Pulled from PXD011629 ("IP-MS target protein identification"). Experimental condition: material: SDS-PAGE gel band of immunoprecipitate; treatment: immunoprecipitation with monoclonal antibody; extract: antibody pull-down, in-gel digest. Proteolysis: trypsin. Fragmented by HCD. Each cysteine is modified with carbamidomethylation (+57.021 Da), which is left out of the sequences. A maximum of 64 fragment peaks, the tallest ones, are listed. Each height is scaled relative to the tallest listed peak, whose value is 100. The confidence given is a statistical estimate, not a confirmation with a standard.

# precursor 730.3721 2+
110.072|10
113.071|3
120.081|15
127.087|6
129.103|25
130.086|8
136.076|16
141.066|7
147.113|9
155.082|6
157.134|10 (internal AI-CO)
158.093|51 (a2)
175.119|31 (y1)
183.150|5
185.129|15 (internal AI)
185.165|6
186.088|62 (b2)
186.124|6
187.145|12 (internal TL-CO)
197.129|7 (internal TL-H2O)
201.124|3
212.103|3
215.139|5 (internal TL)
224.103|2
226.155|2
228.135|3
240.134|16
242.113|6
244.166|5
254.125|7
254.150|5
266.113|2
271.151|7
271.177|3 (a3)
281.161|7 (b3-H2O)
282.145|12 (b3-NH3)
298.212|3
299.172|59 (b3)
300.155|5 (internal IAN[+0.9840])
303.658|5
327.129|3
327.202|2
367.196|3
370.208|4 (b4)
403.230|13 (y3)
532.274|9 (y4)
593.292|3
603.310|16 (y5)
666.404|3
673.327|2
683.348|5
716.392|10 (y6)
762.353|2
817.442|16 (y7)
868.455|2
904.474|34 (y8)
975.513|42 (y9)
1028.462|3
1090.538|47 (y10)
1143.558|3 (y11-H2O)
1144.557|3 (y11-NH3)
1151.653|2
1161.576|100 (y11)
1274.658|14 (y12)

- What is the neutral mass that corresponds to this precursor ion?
  Multiplying (m/z − 1.00728) by 2 gives a neutral mass of 1458.730 Da.

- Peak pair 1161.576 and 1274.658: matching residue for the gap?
  The two peaks differ by 113.082; this matches leucine or isoleucine (L/I), residue mass 113.084.

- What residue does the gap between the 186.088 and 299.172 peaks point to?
  Spacing 113.084 -> leucine or isoleucine (L/I), residue mass 113.084.

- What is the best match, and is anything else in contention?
  - NAIAN[+0.9840]ASTLAEVER [secure, 99%]

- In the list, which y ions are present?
  y1, y3, y4, y5, y6, y7, y8, y9, y10, y11 and y12.

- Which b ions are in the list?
  b2, b3 and b4.